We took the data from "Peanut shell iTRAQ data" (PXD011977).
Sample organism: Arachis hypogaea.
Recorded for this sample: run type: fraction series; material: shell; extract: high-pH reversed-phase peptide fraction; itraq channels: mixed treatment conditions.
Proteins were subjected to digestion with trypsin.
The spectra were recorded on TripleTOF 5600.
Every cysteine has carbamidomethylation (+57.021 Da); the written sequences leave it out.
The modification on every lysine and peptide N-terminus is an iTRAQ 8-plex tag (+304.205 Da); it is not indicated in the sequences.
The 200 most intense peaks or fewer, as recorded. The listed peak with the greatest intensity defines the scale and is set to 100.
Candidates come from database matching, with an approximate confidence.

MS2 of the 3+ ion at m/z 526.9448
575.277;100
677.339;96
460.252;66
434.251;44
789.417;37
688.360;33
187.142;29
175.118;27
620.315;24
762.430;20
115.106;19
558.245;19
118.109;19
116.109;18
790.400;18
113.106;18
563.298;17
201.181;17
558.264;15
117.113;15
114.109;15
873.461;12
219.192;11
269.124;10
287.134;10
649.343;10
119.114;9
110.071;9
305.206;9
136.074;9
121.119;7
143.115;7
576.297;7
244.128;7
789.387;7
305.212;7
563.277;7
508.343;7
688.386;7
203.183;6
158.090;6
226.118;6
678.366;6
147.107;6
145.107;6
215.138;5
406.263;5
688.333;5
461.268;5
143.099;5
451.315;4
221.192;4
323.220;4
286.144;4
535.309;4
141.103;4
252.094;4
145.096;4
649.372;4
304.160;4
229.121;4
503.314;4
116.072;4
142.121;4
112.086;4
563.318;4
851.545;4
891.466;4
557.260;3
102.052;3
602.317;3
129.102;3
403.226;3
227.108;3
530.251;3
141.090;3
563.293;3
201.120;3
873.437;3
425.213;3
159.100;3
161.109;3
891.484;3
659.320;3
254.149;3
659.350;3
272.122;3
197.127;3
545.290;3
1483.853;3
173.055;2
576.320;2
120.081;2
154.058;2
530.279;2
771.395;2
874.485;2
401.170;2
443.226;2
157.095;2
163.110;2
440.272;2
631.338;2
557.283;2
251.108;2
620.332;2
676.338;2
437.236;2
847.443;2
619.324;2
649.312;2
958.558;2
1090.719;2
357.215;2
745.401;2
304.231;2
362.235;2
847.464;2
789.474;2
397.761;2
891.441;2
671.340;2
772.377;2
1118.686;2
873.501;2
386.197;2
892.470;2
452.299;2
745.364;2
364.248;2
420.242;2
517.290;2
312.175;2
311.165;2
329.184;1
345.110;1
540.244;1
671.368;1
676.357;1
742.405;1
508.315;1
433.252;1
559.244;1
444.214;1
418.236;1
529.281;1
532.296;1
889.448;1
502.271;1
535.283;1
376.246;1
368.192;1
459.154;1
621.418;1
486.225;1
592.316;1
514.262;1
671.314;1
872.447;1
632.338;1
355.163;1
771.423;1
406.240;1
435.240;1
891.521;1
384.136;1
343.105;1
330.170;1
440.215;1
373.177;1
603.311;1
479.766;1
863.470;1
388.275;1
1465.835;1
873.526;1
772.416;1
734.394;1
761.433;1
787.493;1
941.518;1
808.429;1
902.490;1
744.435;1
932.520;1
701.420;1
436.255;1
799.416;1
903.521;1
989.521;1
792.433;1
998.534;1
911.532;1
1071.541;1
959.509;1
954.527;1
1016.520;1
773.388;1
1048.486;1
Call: EEGGITIN[+0.9840]GVER
Estimated probability: 0.99
Alternative assignments: none
Backbone bonds with an ion: 11 of 11
Precursor neutral mass: 1577.813 Da
Residues the ladder does not order: none
What each peak is: imm(R-NH3) 112.086 | reporter 113.106 | reporter 114.109 | reporter 115.106 | reporter 116.109 | reporter 117.113 | reporter 118.109 | reporter 119.114 | reporter 121.119 | int GV-CO 129.102 | int GV 157.095 | y(1)-NH3 158.090 | int N[+0.9840]G 173.055 | y(1) 175.118 | int IT-CO 187.142 | int IT-H2O 197.127 | int IT 215.138 | int N[+0.9840]GV 272.122 | y(2)-NH3 287.134 | y(2) 304.160 | cleaved tag 305.212 | y(3)-NH3 386.197 | y(3) 403.226 | a(1) 406.263 | b(1) 434.251 | y(4)-NH3 443.226 | y(4) 460.252 | a(2) 535.309 | b(2)-H2O 545.290 | y(5)-H2O 557.260 | y(5)-NH3 558.245 | y(5)-NH3 isotope 559.244 | b(2) 563.298 | y(5) 575.277 | a(3) 592.316 | b(3)-H2O 602.317 | b(3) 620.315 | a(4) 649.343 | b(4)-H2O 659.320 | y(6)-NH3 671.340 | b(4) 677.339 | y(6) 688.360 | y(7)-H2O 771.395 | y(7)-NH3 772.377 | b(5)-H2O 772.416 | y(7) 789.417 | a(6) 863.470 | b(6)-H2O 873.461 | b(6) 891.466 | b(6) isotope 892.470 | y(8) 902.490 | y(9)-H2O 941.518 | y(9) 959.509 | y(10)-H2O 998.534 | y(10) 1016.520